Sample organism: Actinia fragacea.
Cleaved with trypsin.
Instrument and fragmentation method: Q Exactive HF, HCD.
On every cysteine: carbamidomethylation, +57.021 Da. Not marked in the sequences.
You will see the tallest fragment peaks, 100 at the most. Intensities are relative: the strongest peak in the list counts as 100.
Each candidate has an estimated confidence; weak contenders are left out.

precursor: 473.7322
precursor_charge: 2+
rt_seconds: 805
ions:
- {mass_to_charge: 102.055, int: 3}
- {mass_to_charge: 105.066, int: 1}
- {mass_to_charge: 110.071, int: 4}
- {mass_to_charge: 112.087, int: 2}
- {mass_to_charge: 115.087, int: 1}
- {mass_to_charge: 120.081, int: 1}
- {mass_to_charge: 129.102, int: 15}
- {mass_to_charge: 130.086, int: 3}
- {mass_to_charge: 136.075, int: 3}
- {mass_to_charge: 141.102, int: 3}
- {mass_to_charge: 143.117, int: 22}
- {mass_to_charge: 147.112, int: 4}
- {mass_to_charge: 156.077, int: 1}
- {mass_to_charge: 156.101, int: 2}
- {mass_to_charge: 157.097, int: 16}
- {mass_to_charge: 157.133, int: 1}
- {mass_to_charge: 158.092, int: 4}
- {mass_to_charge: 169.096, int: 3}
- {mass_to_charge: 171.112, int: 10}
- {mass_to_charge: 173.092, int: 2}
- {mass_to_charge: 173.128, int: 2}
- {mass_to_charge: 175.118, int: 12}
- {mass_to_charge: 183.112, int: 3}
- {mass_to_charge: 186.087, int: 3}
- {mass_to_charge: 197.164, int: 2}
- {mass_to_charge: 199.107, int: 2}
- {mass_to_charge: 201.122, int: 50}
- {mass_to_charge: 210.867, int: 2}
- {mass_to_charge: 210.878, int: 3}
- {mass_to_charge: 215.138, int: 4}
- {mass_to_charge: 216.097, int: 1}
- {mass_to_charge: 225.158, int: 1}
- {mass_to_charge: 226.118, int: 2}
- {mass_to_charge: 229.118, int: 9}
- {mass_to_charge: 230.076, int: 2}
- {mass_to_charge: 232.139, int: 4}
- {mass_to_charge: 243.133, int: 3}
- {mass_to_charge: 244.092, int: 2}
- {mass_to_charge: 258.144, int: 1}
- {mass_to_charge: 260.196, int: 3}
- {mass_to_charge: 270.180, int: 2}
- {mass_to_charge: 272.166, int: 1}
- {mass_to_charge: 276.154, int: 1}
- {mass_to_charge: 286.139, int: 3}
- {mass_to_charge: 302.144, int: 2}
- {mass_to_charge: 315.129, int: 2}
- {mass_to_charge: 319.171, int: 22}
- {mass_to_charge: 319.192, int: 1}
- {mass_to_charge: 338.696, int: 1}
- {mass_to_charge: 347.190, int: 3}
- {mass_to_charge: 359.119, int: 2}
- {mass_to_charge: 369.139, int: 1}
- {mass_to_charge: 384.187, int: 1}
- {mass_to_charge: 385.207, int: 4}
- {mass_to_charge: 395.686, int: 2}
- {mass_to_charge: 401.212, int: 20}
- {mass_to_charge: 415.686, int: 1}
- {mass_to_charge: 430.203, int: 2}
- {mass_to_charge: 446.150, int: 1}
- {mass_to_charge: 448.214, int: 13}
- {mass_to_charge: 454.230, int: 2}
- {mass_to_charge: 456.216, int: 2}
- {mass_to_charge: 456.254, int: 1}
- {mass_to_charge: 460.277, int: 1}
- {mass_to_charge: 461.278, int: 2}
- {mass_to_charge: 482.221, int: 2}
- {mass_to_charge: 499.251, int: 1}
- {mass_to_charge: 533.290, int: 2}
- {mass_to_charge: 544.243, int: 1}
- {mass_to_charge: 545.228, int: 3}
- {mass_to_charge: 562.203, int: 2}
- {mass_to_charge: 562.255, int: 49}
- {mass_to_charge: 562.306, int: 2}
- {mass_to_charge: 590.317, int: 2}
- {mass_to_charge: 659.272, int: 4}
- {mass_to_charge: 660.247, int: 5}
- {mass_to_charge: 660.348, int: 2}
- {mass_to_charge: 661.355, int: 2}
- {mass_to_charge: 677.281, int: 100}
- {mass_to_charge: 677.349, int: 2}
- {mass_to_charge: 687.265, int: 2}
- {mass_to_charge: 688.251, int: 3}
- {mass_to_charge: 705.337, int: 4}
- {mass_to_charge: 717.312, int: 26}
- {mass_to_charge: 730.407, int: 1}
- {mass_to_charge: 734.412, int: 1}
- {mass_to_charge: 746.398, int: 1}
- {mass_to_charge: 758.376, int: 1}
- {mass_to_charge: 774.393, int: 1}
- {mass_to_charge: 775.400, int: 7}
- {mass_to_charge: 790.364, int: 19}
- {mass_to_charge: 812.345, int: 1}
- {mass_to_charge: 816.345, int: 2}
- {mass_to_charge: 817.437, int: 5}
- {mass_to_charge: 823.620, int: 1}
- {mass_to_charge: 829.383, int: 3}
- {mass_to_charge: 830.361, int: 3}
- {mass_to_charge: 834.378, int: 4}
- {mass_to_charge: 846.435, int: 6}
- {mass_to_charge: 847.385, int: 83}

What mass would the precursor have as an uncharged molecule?
Result 945.450 Da; calc: (m/z − 1.00728) × 2.

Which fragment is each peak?
y1 (175.12) | y2 (232.14) | y3 (319.17) | y4 (448.21) | y5 (562.26) | y6 (677.28) | y7 (790.36) | y7(2+) (395.69) | y8 (847.39) | b2 (157.10) | b3 (270.18) | b4 (385.21) | b5 (499.25) | y1-NH3 (158.09) | y3-NH3 (302.14) | y4-H2O (430.20) | y4-NH3(2+) (216.10) | y5-H2O (544.24) | y5-NH3 (545.23) | y6-H2O (659.27) | y8-H2O (829.38) | y8-NH3 (830.36) | y8-NH3(2+) (415.69) | b5-NH3 (482.22) | a2 (129.10) | int(GI-CO) (143.12) | int(GI) (171.11) | int(ID-CO) (201.12) | int(ID) (229.12) | int(DN) (230.08) | int(NE) (244.09) | int(GID) (286.14) | int(DNE) (359.12) | int(DNES) (446.15) | immonium E (102.06) | immonium R-NH3 (112.09)

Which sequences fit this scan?
VGIDNESGR
Assignment confidence: 0.99

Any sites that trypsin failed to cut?
Missed sites: 0.

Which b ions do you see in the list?
b2, b3, b4 and b5.

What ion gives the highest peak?
m/z 677.281 represents y6, namely the last 6 residues (DNESGR), charge 1+.